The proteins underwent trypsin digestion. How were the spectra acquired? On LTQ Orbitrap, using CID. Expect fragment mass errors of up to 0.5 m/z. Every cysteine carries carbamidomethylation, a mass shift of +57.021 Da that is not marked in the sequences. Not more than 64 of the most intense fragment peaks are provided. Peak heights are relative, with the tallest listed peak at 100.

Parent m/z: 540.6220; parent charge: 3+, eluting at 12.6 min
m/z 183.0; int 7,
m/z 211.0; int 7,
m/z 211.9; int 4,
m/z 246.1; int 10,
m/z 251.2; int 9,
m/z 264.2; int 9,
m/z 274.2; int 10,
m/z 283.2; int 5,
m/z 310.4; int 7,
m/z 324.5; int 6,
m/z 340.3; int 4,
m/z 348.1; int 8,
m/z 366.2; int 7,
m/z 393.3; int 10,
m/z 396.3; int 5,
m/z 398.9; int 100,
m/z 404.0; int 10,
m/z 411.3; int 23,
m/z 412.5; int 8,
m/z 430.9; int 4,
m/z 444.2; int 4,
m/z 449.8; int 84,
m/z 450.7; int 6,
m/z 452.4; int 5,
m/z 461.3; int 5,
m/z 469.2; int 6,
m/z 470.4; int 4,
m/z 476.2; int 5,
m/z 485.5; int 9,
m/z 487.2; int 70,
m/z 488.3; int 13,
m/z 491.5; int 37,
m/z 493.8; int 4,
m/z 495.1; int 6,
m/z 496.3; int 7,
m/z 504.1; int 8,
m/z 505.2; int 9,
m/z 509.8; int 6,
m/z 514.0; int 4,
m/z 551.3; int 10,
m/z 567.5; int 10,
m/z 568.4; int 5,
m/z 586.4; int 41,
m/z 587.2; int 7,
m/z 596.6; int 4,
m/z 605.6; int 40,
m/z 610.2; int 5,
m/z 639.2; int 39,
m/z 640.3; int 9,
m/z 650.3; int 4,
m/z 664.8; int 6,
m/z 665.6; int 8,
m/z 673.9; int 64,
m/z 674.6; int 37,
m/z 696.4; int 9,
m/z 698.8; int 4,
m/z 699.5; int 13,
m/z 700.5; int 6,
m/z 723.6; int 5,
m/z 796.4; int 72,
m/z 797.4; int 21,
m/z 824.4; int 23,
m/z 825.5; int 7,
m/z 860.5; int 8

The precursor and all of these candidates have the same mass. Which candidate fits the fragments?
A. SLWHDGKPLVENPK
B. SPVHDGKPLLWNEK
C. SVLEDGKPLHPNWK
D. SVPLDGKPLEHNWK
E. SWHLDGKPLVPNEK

It is E, SWHLDGKPLVPNEK. b and y ions matched: 12 for A, 3 for B, 3 for C, 1 for D and 16 for E.

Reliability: very strong
Fragment assignments:
246.1	a2+
274.2	b2+
393.3	b3-H2O+
398.9	y7++
404.0	b7-H2O++ or y11+++
411.3	b3+
412.5	b7++
449.8	y12+++
461.3	b8++
469.2	y4-H2O+
487.2	y4+
488.3	y4+ isotope
491.5	y9++
567.5	b10++
586.4	y5+
587.2	y5+ isotope
605.6	y11++
639.2	b5+
640.3	b5+ isotope
673.9	y12++
696.4	b6+
699.5	y6+
700.5	y6+ isotope
796.4	y7+
797.4	y7+ isotope
824.4	b7+
825.5	b7+ isotope